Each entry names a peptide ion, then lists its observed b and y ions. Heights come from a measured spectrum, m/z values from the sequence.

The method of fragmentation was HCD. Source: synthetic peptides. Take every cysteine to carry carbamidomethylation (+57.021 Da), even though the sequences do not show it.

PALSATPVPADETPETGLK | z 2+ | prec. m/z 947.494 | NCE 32
147.113 | 5 <y1+>; 169.097 | 99 <b2+>; 260.197 | 2 <y2+>; 282.181 | 61 <b3+>; 317.218 | 9 <y3+>;
369.213 | 37 <b4+>; 418.266 | 20 <y4+>; 440.250 | 31 <b5+>; 541.298 | 38 <b6+>; 547.309 | 2 <y5+>;
579.288 | 13 <y11++>; 638.351 | 9 <b7+>; 644.361 | 90 <y6+>; 677.348 | 1 <y13++>; 727.872 | 1 <y14++>;
737.419 | 12 <b8+>; 745.409 | 21 <y7+>; 874.452 | 17 <y8+>; 989.479 | 8 <y9+>; 1060.516 | 5 <y10+>;
1157.568 | 100 <y11+>; 1250.626 | 1 <b13+>; 1256.637 | 8 <y12+>; 1353.690 | 98 <y13+>; 1454.737 | 20 <y14+>;
1525.774 | 5 <y15+>; 1612.807 | 7 <y16+>

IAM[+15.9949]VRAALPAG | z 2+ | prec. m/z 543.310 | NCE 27
147.076 | 1 <y2+>; 185.128 | 4 <b2+>; 244.129 | 100 <y3+>; 329.689 | 1 <b6++>; 332.164 | 1 <b3+>;
357.213 | 6 <y4+>; 365.207 | 5 <b7++>; 421.749 | 9 <b8++>; 428.250 | 1 <y5+>; 431.232 | 1 <b4+>;
451.250 | 1 <y9++>; 470.276 | 15 <b9++>; 486.768 | 1 <y10++>; 499.287 | 1 <y6+>; 505.794 | 6 <b10++>;
587.333 | 1 <b5+>; 655.389 | 2 <y7+>; 658.370 | 3 <b6+>; 729.408 | 12 <b7+>; 754.457 | 2 <y8+>;
842.492 | 84 <b8+>; 901.492 | 4 <y9+>; 972.530 | 2 <y10+>; 1010.582 | 1 <b10+>

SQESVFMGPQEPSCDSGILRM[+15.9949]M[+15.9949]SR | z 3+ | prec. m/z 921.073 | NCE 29
175.119 | 8 <y1+>; 216.098 | 69 <b2+>; 345.140 | 32 <b3+>; 432.173 | 16 <b4+>; 531.241 | 9 <b5+>;
541.776 | 9 <y9++>; 678.309 | 4 <b6+>; 771.347 | 39 <y13++>; 835.868 | 4 <y14++>; 899.898 | 8 <y15++>;
948.424 | 44 <y16++>; 976.935 | 100 <y17++>; 1042.455 | 43 <y18++>; 1082.545 | 13 <y9+>; 1115.989 | 59 <y19++>;
1165.523 | 9 <y20++>; 1209.039 | 17 <y21++>; 1273.561 | 15 <y22++>

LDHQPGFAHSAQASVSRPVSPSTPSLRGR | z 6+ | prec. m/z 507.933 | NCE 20
229.118 | 2 <b2+>; 247.622 | 2 <b4++>; 324.186 | 17 <y9+++>; 324.659 | 6 <b6++>; 343.209 | 12 <y6++>;
353.196 | 1 <y10+++>; 364.174 | 1 <b10+++>; 366.177 | 4 <b3+>; 387.853 | 3 <b11+++>; 393.733 | 9 <y7++>;
398.193 | 2 <b7++>; 430.539 | 29 <b12+++>; 437.249 | 10 <y8++>; 454.218 | 6 <b13+++>; 470.604 | 2 <y13+++>;
483.229 | 10 <b14+++>; 485.775 | 33 <y9++>; 494.236 | 14 <b4+>; 499.615 | 100 <y14+++>; 529.291 | 3 <y10++>;
532.637 | 98 <y15+++>; 561.648 | 93 <y16+++>; 581.275 | 20 <b11++>; 585.327 | 59 <y17+++>; 597.296 | 3 <b17+++>;
627.352 | 4 <y12++>; 628.013 | 11 <y18+++>; 645.305 | 47 <b12++>; 648.310 | 2 <b6+>; 662.670 | 8 <b19+++>;
680.703 | 3 <y20+++>; 680.823 | 39 <b13++>; 691.680 | 16 <b20+++>; 724.339 | 12 <b14++>

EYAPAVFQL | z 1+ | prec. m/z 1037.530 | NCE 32
260.160 | 35 <y2+>; 293.113 | 31 <b2+>; 364.150 | 36 <b3+>; 407.229 | 41 <y3+>; 461.203 | 17 <b4+>;
506.297 | 7 <y4+>; 532.240 | 49 <b5+>; 577.334 | 3 <y5+>; 631.309 | 48 <b6+>; 674.387 | 100 <y6+>;
745.424 | 13 <y7+>; 778.377 | 13 <b7+>; 906.436 | 4 <b8+>

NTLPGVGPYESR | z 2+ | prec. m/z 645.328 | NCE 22
216.098 | 17 <b2+>; 262.151 | 1 <y2+>; 329.182 | 14 <b3+>; 426.235 | 1 <b4+>; 481.241 | 45 <y9++>;
537.783 | 17 <y10++>; 582.325 | 3 <b6+>; 639.346 | 1 <b7+>; 651.310 | 2 <y5+>; 708.331 | 11 <y6+>;
807.400 | 2 <y7+>; 864.421 | 3 <y8+>; 961.474 | 100 <y9+>; 1028.505 | 1 <b10+>; 1074.558 | 3 <y10+>

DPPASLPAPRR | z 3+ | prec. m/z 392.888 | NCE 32
175.119 | 15 <y1+>; 213.087 | 8 <b2+>; 214.640 | 1 <y3++>; 298.685 | 18 <y5++>; 310.140 | 1 <b3+>;
355.227 | 5 <y6++>; 398.743 | 12 <y7++>; 428.273 | 4 <y3+>; 434.262 | 28 <y8++>; 482.788 | 100 <y9++>;
499.310 | 2 <y4+>; 531.314 | 1 <y10++>; 596.363 | 33 <y5+>; 709.447 | 2 <y6+>; 796.479 | 6 <y7+>;
867.516 | 3 <y8+>

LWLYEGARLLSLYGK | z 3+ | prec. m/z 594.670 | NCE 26
147.113 | 1 <y1+>; 204.134 | 2 <y2+>; 300.171 | 24 <b2+>; 367.198 | 2 <y3+>; 413.255 | 2 <b3+>;
475.295 | 1 <y8++>; 480.282 | 1 <y4+>; 539.324 | 4 <y10++>; 567.314 | 1 <y5+>; 603.846 | 6 <y11++>;
685.377 | 27 <y12++>; 741.919 | 100 <y13++>; 793.482 | 1 <y7+>; 834.959 | 18 <y14++>; 1077.641 | 1 <y10+>;
1206.684 | 1 <y11+>

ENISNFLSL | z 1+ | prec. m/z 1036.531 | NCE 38
132.102 | 2 <y1+>; 219.134 | 9 <y2+>; 244.093 | 100 <b2+>; 357.177 | 21 <b3+>; 444.209 | 12 <b4+>;
558.252 | 2 <b5+>; 705.320 | 6 <b6+>

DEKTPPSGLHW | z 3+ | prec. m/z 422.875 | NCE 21
205.097 | 12 <y1+>; 237.613 | 2 <b4++>; 245.077 | 21 <b2+>; 256.634 | 3 <y4++>; 286.140 | 29 <b5++>;
334.666 | 15 <b6++>; 342.156 | 17 <y2+>; 348.677 | 13 <y6++>; 373.172 | 19 <b3+>; 378.182 | 6 <b7++>;
397.203 | 47 <y7++>; 447.727 | 4 <y8++>; 455.240 | 6 <y3+>; 474.219 | 62 <b4+>; 511.775 | 31 <y9++>;
512.262 | 54 <y4+>; 531.764 | 4 <b10++>; 571.272 | 57 <b5+>; 576.296 | 3 <y10++>; 599.294 | 100 <y5+>;
696.346 | 58 <y6+>; 793.399 | 8 <y7+>; 894.447 | 2 <y8+>; 925.463 | 1 <b9+>